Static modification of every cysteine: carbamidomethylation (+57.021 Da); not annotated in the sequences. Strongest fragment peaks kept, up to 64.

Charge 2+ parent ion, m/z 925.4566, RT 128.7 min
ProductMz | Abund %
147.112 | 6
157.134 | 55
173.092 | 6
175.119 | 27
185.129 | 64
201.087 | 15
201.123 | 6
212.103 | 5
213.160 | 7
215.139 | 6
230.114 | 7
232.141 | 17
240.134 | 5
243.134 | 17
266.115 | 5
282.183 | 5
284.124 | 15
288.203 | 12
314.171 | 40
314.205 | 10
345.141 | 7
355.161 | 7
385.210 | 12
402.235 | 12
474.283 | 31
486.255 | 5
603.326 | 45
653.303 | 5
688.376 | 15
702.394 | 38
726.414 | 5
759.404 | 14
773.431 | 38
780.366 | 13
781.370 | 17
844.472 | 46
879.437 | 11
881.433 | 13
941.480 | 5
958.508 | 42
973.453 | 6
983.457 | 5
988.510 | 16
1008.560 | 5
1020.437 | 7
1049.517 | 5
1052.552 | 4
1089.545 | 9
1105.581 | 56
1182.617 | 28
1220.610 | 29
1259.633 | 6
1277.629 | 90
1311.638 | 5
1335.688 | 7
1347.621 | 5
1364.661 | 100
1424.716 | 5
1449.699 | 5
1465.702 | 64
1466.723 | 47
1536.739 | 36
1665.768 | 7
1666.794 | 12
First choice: ALEATSGDFNAAVEWLR
Confidence: firm
Intensity explained: 71%
Cleavages seen: 15 of 16
Organism: Bdellovibrio bacteriovorus
Neutral mass: 1848.899 Da
Peak assignments: 1364.661 is y12 | 1277.629 is y11 | 185.129 is b2 | 1465.702 is y13 | 1105.581 is y9 | 157.134 is a2 | 844.472 is y7 | 603.326 is y4 | 958.508 is y8 | 314.171 is b3 | 773.431 is y6 | 702.394 is y5 | 1536.739 is y14 | 474.283 is y3 | 1220.610 is y10 | 175.119 is y1 | 243.134 is int LE | 201.087 is int EA | 881.433 is y16-NH3²⁺ | 288.203 is y2 | 385.210 is b4 | 173.092 is int AT | 215.139 is int LE-CO | 486.255 is b5 | 1347.621 is y12-NH3 | 941.480 is y8-NH3

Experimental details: Recorded for this sample: organism: Bdellovibrio bacteriovorus; material: cells; extract: whole cell extract; method: Q Exactive, HCD, 120 min gradient. The enzyme used for digestion was trypsin. Fragmented by HCD.